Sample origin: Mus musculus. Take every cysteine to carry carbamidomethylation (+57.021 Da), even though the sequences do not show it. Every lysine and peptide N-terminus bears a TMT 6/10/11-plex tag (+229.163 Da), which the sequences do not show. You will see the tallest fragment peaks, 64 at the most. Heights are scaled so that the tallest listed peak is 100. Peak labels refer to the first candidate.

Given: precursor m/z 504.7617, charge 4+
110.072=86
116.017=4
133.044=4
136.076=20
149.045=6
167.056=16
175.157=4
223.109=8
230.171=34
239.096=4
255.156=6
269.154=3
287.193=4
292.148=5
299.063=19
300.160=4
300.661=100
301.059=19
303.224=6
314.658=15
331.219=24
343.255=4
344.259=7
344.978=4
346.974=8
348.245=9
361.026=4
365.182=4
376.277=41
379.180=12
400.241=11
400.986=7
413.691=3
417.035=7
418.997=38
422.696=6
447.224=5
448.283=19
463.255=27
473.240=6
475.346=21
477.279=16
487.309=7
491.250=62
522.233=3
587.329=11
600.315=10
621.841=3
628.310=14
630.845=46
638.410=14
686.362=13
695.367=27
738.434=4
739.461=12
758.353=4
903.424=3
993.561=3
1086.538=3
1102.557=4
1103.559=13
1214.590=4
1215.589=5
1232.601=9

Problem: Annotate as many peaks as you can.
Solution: 376.277 = y1 +K; 475.346 = y2 +V; 638.410 = y3 +Y; 739.461 = y4 +T; 448.283 = y5²⁺ +R; 331.219 = b1 +T; 491.250 = b2 +C; 628.310 = b3 +H; 314.658 = b3²⁺; 379.180 = b4²⁺ +E; 422.696 = b5²⁺ +S; 621.841 = y8-NH3²⁺; 686.362 = y9-NH3²⁺; 473.240 = b2-H2O; 413.691 = b5-H2O²⁺; 303.224 = a1; 463.255 = a2; 600.315 = a3; 110.072 = Imm-H; 133.044 = Imm-C(cam); 136.076 = Imm-Y; 230.171 = tag ion

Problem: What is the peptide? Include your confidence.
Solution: TCHESYNRTYVK - probable, 90%

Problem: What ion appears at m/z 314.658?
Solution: The ion b3²⁺ accounts for m/z 314.658: the first 3 residues (TCH), charge 2+.